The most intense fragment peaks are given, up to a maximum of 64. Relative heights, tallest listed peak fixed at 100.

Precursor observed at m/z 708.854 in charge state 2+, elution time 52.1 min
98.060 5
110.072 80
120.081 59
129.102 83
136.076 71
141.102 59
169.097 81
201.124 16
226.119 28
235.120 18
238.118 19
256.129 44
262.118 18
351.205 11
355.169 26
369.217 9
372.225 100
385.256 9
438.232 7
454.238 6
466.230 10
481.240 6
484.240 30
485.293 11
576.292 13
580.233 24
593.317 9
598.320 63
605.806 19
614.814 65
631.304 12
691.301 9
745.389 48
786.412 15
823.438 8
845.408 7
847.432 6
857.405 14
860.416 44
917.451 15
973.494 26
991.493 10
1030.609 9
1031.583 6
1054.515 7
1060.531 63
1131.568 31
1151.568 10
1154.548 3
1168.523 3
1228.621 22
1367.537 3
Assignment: TSPASLDFPEPQK - secure, 99%
PTMs: none
Chemical formula: C63H97N15O22
Share of listed intensity explained: 67%
Bond coverage: 8 of 12
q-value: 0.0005
Measured neutral mass: 1415.693 Da
Residues the ladder does not order: T1-S2, P9-E10, P11-K13
Peaks accounted for: imm(F) at 120.08 | y1-H2O at 129.10 | int(PA-CO) at 141.10 | int(PA) at 169.10 | int(SL) at 201.12 | int(PQ) at 226.12 | int(SPA-H2O) at 238.12 | int(SPA) at 256.13 | int(PASL) at 369.22 | y3 at 372.23 | y4-NH3 at 484.24 | y5 at 598.32 | y11-H2O++ at 605.81 | y11++ at 614.81 | int(PASLDF) at 631.30 | y6 at 745.39 | y7 at 860.42 | y8 at 973.49 | y9 at 1060.53 | y10 at 1131.57 | y11 at 1228.62

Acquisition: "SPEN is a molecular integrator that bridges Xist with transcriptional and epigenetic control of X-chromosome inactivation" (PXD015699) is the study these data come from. Organism(s): Mus musculus. Recorded for this sample: material: nuclear extract; extract: GFP-trap immunoprecipitate. Proteolysis: trypsin. The spectra come from Q Exactive HF-X, and fragmentation was by HCD.